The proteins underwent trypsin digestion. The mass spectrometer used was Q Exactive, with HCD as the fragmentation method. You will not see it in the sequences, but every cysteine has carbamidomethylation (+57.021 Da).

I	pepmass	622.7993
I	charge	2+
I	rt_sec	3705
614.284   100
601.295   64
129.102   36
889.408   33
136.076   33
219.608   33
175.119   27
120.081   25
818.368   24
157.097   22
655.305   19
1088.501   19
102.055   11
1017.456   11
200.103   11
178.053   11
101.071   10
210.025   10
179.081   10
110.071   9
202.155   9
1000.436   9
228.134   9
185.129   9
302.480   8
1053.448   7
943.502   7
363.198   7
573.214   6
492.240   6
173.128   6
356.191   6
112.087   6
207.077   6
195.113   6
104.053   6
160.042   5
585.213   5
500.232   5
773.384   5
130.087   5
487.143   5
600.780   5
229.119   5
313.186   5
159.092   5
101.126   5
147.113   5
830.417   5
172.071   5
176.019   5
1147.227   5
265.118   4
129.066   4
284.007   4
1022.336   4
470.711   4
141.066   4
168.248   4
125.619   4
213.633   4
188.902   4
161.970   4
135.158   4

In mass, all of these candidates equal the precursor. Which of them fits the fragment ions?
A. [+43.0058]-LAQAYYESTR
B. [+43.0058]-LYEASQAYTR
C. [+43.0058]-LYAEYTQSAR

The answer is A, [+43.0058]-LAQAYYESTR. Matched b and y ions per candidate: 11 for A, 3 for B and 3 for C.

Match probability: 85%
Marked peaks:
* 175.119 = y1
* 363.198 = y3
* 492.240 = y4
* 655.305 = y5
* 818.368 = y6
* 889.408 = y7
* 1017.456 = y8
* 1088.501 = y9
* 157.097 = b1
* 228.134 = b2
* 356.191 = b3
* 1000.436 = y8-NH3
* 500.232 = y8-H2O++
* 1053.448 = b9-NH3
* 129.102 = a1
* 614.284 = p-NH3++
* 200.103 = int(AQ)
* 101.071 = immonium Q
* 102.055 = immonium E
* 112.087 = immonium R-NH3
* 136.076 = immonium Y